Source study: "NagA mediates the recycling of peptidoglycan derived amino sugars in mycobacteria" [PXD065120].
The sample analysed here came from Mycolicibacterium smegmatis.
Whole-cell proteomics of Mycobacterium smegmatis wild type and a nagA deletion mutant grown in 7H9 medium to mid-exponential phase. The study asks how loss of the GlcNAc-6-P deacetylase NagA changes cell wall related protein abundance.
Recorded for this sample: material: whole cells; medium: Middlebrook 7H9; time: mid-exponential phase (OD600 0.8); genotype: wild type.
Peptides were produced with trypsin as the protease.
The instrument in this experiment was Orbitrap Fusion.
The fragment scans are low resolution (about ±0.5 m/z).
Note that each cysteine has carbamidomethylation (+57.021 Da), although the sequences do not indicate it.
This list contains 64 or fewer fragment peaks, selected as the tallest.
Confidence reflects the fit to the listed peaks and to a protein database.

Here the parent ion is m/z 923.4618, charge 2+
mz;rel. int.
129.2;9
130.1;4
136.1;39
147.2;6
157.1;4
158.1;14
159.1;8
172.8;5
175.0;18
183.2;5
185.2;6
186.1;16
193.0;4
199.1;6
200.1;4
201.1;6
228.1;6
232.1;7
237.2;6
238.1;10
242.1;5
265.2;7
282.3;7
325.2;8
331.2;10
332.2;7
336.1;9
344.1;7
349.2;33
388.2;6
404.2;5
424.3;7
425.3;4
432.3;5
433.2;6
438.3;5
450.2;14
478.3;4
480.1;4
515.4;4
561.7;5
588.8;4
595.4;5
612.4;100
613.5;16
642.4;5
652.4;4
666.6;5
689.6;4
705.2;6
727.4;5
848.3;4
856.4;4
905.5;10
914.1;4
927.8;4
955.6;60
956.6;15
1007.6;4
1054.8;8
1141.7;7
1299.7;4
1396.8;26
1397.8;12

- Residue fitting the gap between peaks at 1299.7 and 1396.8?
  Gap: 97.1 | Match: proline (P) | Residue mass: 97.1

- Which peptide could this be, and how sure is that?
  NAYTPSASVPMDPAIVGR - 99%

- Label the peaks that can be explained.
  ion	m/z
immonium Y	136.1
y1-H2O	157.1
a2 or y1-NH3	158.1
y1	175.0
b2	186.1
y2	232.1
y3 or b3-H2O	331.2
b3	349.2
b4-H2O	432.3
b4-NH3	433.2
b4	450.2
y9(2+)	478.3
y5	515.4
y6-NH3	595.4
y6	612.4
y6 iso1	613.5
b7	705.2
y7	727.4
y9	955.6
y9 iso1	956.6
y10	1054.8
y11	1141.7
y13	1299.7
y14	1396.8
y14 iso1	1397.8

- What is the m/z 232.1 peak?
  Assignment for m/z 232.1: y2, i.e. the last 2 residues (GR), charge 1+.